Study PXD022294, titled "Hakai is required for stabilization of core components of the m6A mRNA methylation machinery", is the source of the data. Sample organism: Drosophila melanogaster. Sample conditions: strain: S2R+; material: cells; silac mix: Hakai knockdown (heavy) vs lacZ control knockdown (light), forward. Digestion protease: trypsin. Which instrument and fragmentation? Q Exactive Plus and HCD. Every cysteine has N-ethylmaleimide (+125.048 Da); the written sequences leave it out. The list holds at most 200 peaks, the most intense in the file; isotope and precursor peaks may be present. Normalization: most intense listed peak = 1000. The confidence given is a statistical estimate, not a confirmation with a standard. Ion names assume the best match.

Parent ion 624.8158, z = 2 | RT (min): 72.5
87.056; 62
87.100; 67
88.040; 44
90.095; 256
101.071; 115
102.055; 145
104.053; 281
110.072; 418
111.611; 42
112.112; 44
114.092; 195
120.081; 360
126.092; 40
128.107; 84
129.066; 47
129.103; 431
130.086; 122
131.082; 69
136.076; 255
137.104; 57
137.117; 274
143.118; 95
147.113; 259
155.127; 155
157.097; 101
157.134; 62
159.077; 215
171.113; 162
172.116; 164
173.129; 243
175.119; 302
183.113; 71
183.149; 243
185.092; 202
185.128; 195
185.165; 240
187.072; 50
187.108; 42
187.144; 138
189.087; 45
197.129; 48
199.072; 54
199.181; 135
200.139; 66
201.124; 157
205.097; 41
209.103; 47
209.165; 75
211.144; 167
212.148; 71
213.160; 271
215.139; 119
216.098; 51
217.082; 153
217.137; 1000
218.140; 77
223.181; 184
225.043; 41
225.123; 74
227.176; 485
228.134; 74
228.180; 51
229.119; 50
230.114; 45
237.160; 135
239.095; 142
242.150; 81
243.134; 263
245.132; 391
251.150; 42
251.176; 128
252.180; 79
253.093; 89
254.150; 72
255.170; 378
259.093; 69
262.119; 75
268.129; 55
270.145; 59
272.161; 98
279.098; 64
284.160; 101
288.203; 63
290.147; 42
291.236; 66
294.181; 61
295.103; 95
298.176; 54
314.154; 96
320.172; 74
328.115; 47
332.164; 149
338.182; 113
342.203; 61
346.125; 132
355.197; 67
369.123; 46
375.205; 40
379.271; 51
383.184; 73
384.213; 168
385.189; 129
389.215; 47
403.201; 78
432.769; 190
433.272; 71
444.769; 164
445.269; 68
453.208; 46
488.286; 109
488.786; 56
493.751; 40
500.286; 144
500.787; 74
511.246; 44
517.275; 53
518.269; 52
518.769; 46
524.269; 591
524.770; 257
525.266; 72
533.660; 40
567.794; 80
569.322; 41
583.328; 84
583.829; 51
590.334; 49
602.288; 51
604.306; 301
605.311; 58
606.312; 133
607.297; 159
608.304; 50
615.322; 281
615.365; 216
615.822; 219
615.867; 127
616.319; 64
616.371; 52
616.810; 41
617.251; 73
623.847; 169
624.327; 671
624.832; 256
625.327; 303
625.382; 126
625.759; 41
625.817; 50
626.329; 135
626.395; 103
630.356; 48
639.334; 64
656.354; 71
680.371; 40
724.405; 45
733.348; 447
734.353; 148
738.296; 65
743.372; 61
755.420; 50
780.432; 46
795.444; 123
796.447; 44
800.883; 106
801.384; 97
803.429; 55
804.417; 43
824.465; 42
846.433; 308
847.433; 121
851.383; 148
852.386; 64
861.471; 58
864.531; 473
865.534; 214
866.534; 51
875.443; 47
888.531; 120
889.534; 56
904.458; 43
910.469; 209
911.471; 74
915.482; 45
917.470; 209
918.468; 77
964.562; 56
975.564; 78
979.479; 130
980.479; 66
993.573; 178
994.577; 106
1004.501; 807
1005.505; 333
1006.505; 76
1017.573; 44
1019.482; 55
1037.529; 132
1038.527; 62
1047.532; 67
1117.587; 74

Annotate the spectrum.
* 175.119 = y1+
* 290.147 = y2+
* 389.215 = y3+
* 517.275 = y4+
* 604.306 = y5+
* 733.348 = y6+
* 846.433 = y7+
* 917.470 = y8+
* 1004.501 = y9+
* 1117.587 = y10+
* 245.132 = b2+
* 332.164 = b3+
* 403.201 = b4+
* 493.751 = y9-H2O++
* 314.154 = b3-H2O+
* 385.189 = b4-H2O+
* 217.137 = a2+
* 375.205 = a4+
* 254.150 = internal LSA-H2O
* 272.161 = internal LSA
* 88.040 = D immonium
* 101.071 = Q immonium
* 102.055 = E immonium
* 104.053 = M immonium
* 218.140 = a2+ isotope
* 605.311 = y5+ isotope
* 734.353 = y6+ isotope
* 847.433 = y7+ isotope
* 918.468 = y8+ isotope
* 1005.505 = y9+ isotope
* 1006.505 = y9+ 2nd isotope

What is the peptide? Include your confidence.
MLSALESQVDR, secure, 99%

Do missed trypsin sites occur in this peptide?
Missed cleavages: none.